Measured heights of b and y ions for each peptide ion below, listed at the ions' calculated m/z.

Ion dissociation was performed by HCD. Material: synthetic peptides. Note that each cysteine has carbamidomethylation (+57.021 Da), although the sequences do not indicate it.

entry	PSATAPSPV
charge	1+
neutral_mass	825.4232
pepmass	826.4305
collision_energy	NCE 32
185.092:11.0 [b2]
215.139:100.0 [y2]
256.129:16.0 [b3]
302.171:13.0 [y3]
357.177:17.0 [b4]
399.224:57.0 [y4]
428.214:26.0 [b5]
470.261:13.0 [y5]
525.267:5.0 [b6]
571.309:2.0 [y6]
612.299:11.0 [b7]

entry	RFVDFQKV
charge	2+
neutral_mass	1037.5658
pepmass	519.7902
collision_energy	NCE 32
118.086:4.0 [y1]
246.181:28.0 [y2]
304.177:3.0 [b2]
333.174:1.0 [b5^2]
374.240:1.0 [y3]
403.245:9.0 [b3]
518.272:100.0 [b4]
521.308:4.0 [y4]
636.335:1.0 [y5]
665.341:57.0 [b5]
793.399:87.0 [b6]
921.494:4.0 [b7]

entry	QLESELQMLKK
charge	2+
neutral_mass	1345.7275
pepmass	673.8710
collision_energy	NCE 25
147.113:69.1 [y1]
242.150:39.5 [b2]
275.208:25.9 [y2]
371.193:25.9 [b3]
488.778:11.1 [y8^2]
519.332:8.6 [y4]
553.300:12.3 [y9^2]
587.267:6.2 [b5]
609.842:25.9 [y10^2]
647.391:7.4 [y5]
760.475:37.0 [y6]
889.518:7.4 [y7]
976.550:74.1 [y8]
1072.534:7.4 [b9]
1105.592:100.0 [y9]